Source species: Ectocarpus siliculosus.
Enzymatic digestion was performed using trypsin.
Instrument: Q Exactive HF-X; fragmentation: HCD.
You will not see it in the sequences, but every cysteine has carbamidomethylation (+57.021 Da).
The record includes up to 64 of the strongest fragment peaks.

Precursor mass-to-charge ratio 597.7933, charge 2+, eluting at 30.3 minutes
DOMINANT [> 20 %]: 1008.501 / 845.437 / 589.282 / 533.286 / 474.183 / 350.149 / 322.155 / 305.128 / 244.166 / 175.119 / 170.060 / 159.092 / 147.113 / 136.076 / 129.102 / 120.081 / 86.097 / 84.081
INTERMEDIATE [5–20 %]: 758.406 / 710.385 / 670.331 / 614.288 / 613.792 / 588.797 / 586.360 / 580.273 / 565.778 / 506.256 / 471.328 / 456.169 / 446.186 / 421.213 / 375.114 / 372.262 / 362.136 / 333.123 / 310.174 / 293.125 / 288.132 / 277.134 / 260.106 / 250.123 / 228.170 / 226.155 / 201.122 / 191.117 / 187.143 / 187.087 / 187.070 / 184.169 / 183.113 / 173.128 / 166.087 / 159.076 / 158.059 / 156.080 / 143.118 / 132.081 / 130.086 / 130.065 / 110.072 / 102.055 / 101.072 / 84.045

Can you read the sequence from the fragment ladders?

The precursor's neutral mass is 1193.572 Da, given m/z 597.7933 and charge 2+.

The y series is read from the C-terminus and starts from water plus a proton (19.018):
y1 147.113: +128.095 = K
y2 244.166: +97.053 = P
y3 372.262: +128.096 = K
y4 471.328: +99.066 = V
y5 586.360: +115.032 = D
y7 758.406: +172.046 = a gap that may be D + G (this step gives no order)
y8 845.437: +87.031 = S
y9 1008.501: +163.064 = Y
Delta mass, final y ion to intact peptide (MH+): 186.08 = W

Together the steps give WYS(172.046 Da)DVKPK, with each open stretch written as its mass.

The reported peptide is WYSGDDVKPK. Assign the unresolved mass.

GD weighs 172.048, for the gap of 172.046.
Its calculated mass is 1193.572 Da, and the precursor gives 1193.572.

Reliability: secure, 99%
Peak labels: 147.11: y1, 244.17: y2, 372.26: y3, 471.33: y4, 586.36: y5, 758.41: y7, 845.44: y8, 1008.50: y9, 350.15: b2, 129.10: y1-18, 130.09: y1-17, 226.16: y2-18, 322.16: a2, 589.28: precursor-17^2+, 228.17: int. VK, 375.11: int. SGDD, 84.08: Imm-K-17, 136.08: Imm-Y, 159.09: Imm-W